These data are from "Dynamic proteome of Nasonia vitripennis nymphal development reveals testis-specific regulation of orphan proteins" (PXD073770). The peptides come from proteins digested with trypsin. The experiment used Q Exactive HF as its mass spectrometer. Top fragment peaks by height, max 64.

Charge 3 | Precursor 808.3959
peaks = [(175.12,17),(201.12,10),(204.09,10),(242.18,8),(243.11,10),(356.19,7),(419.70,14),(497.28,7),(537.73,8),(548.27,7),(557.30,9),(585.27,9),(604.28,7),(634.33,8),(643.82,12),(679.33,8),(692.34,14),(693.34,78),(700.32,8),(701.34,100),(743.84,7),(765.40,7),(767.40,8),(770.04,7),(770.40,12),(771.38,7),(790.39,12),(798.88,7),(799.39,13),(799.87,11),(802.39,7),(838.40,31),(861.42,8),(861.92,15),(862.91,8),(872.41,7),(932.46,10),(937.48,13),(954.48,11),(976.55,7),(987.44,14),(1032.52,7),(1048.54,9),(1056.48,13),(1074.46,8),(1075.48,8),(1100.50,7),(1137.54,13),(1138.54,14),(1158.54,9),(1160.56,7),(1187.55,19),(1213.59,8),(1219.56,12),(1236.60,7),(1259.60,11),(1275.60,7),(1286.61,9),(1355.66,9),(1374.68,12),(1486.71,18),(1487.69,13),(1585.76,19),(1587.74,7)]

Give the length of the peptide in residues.
22 residues long.

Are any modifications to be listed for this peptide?
Nope.

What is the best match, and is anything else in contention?
DREGLEATDSLVAEVHPSPNMR, probability 0.99

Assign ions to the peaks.
175.12 = y1, 604.28 = y5, 701.34 = y6, 838.40 = y7, 419.70 = y7^2+, 937.48 = y8, 1137.54 = y10, 1236.60 = y11, 770.04 = y21^3+, 700.32 = b6, 872.41 = b8, 987.44 = b9, 1074.46 = b10, 537.73 = b10^2+, 1187.55 = b11, 1286.61 = b12, 643.82 = b12^2+, 679.33 = b13^2+, 1486.71 = b14, 743.84 = b14^2+, 1585.76 = b15, 861.92 = b16^2+, 585.27 = b11-H2O^2+, 802.39 = prec-H2O^3+, 201.12 = SL internal